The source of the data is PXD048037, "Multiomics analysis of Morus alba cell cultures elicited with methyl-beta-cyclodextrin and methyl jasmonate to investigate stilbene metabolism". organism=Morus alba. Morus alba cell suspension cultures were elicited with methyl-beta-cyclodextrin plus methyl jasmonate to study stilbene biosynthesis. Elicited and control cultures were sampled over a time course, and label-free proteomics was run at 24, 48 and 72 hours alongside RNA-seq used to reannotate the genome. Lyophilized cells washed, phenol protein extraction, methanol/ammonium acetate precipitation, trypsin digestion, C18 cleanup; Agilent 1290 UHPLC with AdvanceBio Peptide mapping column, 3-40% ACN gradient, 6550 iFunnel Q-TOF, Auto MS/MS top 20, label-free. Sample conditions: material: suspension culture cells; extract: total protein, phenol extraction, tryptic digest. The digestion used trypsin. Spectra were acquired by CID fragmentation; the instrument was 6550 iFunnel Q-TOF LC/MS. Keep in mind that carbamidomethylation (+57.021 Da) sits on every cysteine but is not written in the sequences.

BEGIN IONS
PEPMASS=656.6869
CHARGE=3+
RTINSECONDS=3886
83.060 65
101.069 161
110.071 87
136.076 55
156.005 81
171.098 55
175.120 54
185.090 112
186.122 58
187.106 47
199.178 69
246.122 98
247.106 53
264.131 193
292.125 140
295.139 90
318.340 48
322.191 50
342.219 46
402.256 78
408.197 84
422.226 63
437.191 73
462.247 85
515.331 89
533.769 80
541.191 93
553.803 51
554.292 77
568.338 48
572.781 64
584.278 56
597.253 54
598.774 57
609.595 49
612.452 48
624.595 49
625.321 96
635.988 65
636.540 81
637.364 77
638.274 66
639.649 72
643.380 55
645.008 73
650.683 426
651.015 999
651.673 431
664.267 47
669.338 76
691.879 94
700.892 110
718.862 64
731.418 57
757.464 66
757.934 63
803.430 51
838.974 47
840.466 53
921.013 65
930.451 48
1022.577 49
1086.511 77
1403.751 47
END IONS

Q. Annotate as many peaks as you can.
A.
110.071: immonium H
136.076: immonium Y
175.120: y1+
264.131: a2+
292.125: b2+
408.197: b6-H2O++
515.331: y4+
533.769: b8-NH3++
568.338: y9++
643.380: y5+
650.683: precursor-H2O+++
651.015: precursor-NH3+++
691.879: y11-H2O++
700.892: y11++
718.862: b11-NH3++
838.974: y13++
1022.577: y8+

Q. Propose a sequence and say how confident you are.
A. QYYLQHIHELQLQVR
Chance of being right: 0.98

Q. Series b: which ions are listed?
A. b2.

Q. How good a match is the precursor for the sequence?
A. The calculated m/z equals 656.6865; accordingly, the error equals +0.6 ppm.

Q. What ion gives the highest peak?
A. The ion precursor-NH3+++ accounts for m/z 651.015: the whole peptide after loss of ammonia.

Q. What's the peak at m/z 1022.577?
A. The m/z 1022.577 peak is y8+, meaning the last 8 residues (HELQLQVR), charge 1+.